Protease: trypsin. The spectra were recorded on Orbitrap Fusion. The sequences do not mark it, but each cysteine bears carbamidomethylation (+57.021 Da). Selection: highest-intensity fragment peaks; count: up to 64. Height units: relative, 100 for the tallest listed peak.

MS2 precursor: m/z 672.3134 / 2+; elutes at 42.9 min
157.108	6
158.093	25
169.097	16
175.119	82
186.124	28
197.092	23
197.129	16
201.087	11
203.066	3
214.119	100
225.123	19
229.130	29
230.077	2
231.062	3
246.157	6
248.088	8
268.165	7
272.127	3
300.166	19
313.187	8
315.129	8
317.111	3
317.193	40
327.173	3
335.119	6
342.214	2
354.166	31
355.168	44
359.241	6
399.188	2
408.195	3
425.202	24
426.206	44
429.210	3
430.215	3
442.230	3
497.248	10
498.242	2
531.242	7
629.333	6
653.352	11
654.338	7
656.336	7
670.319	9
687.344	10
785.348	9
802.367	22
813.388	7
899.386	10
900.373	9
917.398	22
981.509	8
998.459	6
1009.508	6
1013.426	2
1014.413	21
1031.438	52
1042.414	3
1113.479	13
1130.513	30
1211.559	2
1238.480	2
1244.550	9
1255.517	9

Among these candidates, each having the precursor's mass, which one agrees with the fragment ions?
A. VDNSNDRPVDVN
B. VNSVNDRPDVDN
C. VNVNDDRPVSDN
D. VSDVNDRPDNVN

Answer: C
Per candidate, the matched b and y ions number 2 for A, 5 for B, 14 for C and 3 for D.

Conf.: 99%
Peak annotations: 186.124 a2, 197.092 b2-NH3, 197.129 PV internal, 203.066 SD internal, 214.119 b2, 230.077 y2-H2O, 231.062 y2-NH3, 248.088 y2, 313.187 b3, 317.111 y3-H2O, 335.119 y3, 399.188 PVSD internal, 531.242 y5, 670.319 y6-NH3, 687.344 y6, 785.348 y7-NH3, 802.367 y7, 813.388 b7, 899.386 y8-H2O, 900.373 y8-NH3, 917.398 y8, 981.509 a9, 1009.508 b9, 1013.426 y9-H2O, 1014.413 y9-NH3, 1031.438 y9, 1113.479 y10-NH3, 1130.513 y10, 1211.559 b11, 1244.550 y11